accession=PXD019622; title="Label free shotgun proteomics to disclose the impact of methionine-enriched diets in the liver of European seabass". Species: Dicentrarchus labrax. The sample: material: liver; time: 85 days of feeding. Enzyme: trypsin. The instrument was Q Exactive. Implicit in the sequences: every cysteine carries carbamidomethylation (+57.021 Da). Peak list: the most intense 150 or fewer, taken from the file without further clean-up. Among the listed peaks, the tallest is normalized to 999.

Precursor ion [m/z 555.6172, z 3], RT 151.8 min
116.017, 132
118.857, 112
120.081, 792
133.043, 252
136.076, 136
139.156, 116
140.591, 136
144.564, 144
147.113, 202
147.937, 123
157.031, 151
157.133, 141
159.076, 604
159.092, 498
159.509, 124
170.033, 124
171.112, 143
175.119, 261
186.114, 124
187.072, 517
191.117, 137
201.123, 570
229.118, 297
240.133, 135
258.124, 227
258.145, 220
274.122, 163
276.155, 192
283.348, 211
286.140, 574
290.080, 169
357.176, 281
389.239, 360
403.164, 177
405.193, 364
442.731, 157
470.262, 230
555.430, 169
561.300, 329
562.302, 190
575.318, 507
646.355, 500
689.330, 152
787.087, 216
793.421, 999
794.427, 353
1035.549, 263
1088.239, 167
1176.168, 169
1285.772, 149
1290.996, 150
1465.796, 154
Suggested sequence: DAVALCELFAWLEK, probability 0.99
PTMs: only the fixed ones; Chemical formula: C77H117N17O22S; Monoisotopic mass: 1663.8280 Da; Precursor mass error: +1.1 ppm; Bond coverage: 11 of 13; Protein match: Xaa-Pro aminopeptidase 1 (xpnpep1, A0A8C4GF36); Location: 373-386; Taxon: Dicentrarchus labrax; Observed mass: 1663.830 Da; Residues the ladder does not order: D1-A2, E7-L8
Fragment annotation:
- y1, 147.113
- y2, 276.155
- y3, 389.239
- y4, 575.318
- y5, 646.355
- y6, 793.421
- y8, 1035.549
- b2, 187.072
- b3, 286.140
- b4, 357.176
- b5, 470.262
- a2, 159.076
- a3, 258.145
- internal AV, 171.112
- internal AW, 258.124
- internal LC, 274.122
- internal CE, 290.080
- internal LCE, 403.164
- internal FAW, 405.193
- Imm-F, 120.081
- Imm-C(cam), 133.043
- Imm-W, 159.092
- y6 iso1, 794.427